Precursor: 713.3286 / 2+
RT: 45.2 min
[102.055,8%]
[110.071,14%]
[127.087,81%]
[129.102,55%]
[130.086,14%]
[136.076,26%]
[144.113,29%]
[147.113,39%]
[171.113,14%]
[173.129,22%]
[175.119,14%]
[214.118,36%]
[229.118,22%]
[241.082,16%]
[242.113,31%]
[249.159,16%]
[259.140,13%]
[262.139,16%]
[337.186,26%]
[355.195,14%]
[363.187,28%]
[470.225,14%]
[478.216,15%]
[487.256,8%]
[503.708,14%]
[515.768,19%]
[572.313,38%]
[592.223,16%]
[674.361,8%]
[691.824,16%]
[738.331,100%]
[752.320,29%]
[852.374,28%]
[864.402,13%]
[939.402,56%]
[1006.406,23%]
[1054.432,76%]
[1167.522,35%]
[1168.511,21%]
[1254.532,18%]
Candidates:
- [Carbamyl]-KSIDSNPYDTDK, confident
Formula: C59H92N16O25; Precursor mass error: +0.5 ppm; Explained intensity: 59%; Protein: Vesicle-fusing ATPase (NSF, P46459); Taxon: Homo sapiens; Precursor neutral mass: 1424.643 Da; Residues the ladder does not order: K1-S2, P7-Y8
Labelled peaks: y1 (147.113), y2 (262.139), y3 (363.187), y4 (478.216), y6 (738.331), y7 (852.374), y8 (939.402), y9 (1054.432), y10 (1167.522), b2 (259.140), b4 (487.256), y1-H2O (129.102), y1-NH3 (130.086), b2-NH3 (242.113), b3-NH3 (355.195), b4-NH3 (470.225), a1 (144.113), internal ID (229.118), internal PYDTD (592.223), immonium Y (136.076)

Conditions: Origin (species): Homo sapiens. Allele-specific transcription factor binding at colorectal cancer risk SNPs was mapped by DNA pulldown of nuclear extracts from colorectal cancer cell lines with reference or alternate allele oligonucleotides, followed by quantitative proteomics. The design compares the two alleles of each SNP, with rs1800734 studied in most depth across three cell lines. Recorded for this sample: strain: LoVo. Cleaved with trypsin. Peptides were fragmented with HCD.